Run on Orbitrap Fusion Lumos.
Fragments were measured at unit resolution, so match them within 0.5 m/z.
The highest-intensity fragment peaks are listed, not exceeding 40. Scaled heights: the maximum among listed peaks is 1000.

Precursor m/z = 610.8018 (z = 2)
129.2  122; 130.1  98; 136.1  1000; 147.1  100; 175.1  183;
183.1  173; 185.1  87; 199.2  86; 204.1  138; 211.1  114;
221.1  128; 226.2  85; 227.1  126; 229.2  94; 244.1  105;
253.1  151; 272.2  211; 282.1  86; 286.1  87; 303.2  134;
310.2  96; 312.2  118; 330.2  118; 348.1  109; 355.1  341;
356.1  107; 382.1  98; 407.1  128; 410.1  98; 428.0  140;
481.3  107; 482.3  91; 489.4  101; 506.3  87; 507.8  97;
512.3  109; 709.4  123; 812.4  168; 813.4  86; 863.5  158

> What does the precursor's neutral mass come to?
1219.589 Da, where the mass equals 2 times (m/z − 1.00728).

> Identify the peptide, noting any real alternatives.
(pyro)-QVVVCGYGEVGK 0.99

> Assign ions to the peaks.
- 129.2: y1-H2O+
- 136.1: immonium Y
- 147.1: y1+
- 183.1: a2+
- 204.1: y2+
- 211.1: b2+
- 282.1: a3+
- 303.2: y3+
- 310.2: b3+
- 355.1: y7++
- 489.4: y5+
- 512.3: b5+
- 709.4: y7+
- 812.4: y8+
- 813.4: y8+ iso1

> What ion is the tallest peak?
m/z 136.1 is identified as immonium Y, representing the immonium ion of tyrosine.